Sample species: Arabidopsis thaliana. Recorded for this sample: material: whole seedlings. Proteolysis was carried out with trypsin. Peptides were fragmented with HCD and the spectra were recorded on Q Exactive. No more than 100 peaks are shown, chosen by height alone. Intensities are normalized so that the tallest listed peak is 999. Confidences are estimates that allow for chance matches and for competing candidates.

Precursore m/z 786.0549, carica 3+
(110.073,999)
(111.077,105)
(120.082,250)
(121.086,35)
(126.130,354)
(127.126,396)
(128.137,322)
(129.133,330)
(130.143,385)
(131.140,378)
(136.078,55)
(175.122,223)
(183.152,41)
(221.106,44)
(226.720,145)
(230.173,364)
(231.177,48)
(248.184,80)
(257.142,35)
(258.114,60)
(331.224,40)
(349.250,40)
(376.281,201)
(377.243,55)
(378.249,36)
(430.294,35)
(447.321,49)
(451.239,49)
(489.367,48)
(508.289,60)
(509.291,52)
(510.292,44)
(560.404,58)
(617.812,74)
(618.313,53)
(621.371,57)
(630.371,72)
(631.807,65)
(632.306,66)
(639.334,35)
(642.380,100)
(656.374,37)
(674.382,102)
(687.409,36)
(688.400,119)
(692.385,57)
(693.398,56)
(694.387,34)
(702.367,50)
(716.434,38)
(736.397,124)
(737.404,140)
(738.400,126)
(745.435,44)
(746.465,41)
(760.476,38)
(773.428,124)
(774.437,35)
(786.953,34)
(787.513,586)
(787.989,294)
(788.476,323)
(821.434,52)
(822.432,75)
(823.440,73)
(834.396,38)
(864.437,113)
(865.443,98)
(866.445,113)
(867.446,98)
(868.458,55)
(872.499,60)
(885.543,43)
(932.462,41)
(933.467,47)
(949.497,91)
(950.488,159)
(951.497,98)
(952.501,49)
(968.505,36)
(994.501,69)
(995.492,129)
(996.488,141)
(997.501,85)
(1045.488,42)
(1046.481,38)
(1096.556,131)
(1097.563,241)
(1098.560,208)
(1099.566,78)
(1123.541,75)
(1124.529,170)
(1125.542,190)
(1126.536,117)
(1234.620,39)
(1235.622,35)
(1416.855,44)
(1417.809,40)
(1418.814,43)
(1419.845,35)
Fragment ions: 110.073 imm H; 127.126 tag reporter; 130.143 tag reporter; 131.140 tag reporter; 230.173 intact tag; 126.130 tag reporter; 129.133 tag reporter; 128.137 tag reporter; 120.082 imm F; 175.122 y1; 1096.556 y8; 736.397 b4; 111.077 imm H isotope; 674.382 y5-H2O; 949.497 y7; 1123.541 b7; 994.501 b6; 508.289 b2; 621.371 b3; 692.385 y5; 377.243 b1; 821.434 y6; 451.239 y3; 231.177 intact tag isotope; 933.467 y7-NH3 isotope; 932.462 y7-NH3; 349.250 a1; 121.086 imm F isotope
Possible sequences:
1. (+229.16)-FMLDEEEHFQEQLFER [99%]
Precursor error: +16.3 ppm; Order not shown by the fragments: Q12-L13, F14-E15